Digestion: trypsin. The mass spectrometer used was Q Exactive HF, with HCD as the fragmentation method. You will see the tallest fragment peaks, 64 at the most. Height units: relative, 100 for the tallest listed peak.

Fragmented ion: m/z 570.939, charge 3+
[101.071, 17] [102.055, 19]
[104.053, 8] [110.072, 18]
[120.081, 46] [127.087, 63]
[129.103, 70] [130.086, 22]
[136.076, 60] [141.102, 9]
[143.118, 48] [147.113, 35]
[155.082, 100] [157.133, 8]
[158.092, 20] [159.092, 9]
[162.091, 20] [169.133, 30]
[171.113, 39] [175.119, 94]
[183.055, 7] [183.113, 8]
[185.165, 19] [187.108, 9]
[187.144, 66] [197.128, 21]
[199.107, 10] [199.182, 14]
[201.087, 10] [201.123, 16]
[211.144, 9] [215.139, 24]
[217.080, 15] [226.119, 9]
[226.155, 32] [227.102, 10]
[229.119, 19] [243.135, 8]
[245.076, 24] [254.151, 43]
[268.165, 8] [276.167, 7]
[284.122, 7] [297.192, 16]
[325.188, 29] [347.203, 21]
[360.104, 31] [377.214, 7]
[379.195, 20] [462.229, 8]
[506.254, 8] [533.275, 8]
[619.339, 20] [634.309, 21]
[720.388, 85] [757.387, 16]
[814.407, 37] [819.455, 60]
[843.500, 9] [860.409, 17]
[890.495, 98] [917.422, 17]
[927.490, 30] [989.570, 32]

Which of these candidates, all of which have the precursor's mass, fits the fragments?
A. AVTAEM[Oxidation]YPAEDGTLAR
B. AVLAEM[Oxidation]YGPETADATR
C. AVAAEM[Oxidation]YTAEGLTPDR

B
Totals of matched b and y ions: 2 for A, 9 for B and 2 for C.

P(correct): 99%
Peak identities:
ion	m/z
imm(E)	102.06
imm(M)	104.05
imm(Y)	136.08
a2	143.12
y1-NH3	158.09
b2	171.11
y1	175.12
y2	276.17
internal GPE	284.12
y3	347.20
y4	462.23
y5	533.28
y6	634.31
y8	860.41
y9	917.42